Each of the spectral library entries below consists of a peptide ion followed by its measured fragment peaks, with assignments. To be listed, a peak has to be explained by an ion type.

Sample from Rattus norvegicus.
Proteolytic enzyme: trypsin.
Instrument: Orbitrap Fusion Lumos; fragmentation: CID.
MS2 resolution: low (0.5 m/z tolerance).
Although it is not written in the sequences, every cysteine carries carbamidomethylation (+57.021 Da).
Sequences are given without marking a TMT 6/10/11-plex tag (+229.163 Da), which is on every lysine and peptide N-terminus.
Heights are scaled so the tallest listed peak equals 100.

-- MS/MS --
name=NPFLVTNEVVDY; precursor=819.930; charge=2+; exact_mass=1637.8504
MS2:
297.1; 6 [y2]
344.2; 10 [b1]
396.1; 9 [y3]
495.2; 6 [y4]
588.3; 12 [b3]
701.4; 25 [b4]
738.3; 6 [y6]
800.5; 100 [b5]
839.4; 43 [y7]
901.6; 12 [b6]
938.5; 13 [y8]
1015.6; 5 [b7]
1051.5; 5 [y9]
1144.7; 12 [b8]
1243.7; 16 [b9]
Chance of being right: 99%

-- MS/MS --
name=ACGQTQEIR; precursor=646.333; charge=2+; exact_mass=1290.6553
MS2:
271.2; 5 [y2-NH3]
288.2; 40 [y2]
301.2; 8 [b1]
417.2; 2 [y3]
433.2; 3 [a2]
461.2; 7 [b2]
518.3; 4 [b3]
545.3; 2 [y4]
618.3; 7 [a4]
628.2; 18 [b4-H2O or y5-H2O]
637.3; 29 [precursor-H2O 2+]
747.3; 10 [b5]
831.5; 10 [y7]
875.4; 14 [b6]
976.5; 7 [a7]
986.5; 2 [b7-H2O]
987.4; 4 [b7-NH3]
991.4; 23 [y8]
1004.5; 100 [b7]
1005.5; 5 [b7 iso1]
1117.5; 24 [b8]
Chance of being right: 99%

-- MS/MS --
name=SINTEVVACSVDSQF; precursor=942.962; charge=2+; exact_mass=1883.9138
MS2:
430.2; 4 [b2]
496.2; 6 [y4]
544.3; 3 [b3]
645.5; 4 [b4]
682.3; 21 [y6]
774.4; 18 [b5]
842.3; 43 [y7]
873.5; 57 [b6]
874.4; 4 [b6 iso1]
895.4; 5 [y8-H2O]
913.4; 69 [y8]
914.4; 5 [y8 iso1]
933.9; 11 [precursor-H2O 2+]
972.6; 100 [b7]
973.6; 4 [b7 iso1]
1012.4; 43 [y9]
1013.4; 6 [y9 iso1]
1043.6; 60 [b8]
1044.5; 4 [b8 iso1]
1111.5; 14 [y10]
1203.7; 61 [b9]
1204.7; 4 [b9 iso1]
1290.7; 11 [b10]
1371.8; 3 [b11-H2O]
1389.8; 25 [b11]
1455.7; 5 [y13]
1504.7; 8 [b12]
1591.9; 10 [b13]
Chance of being right: 99%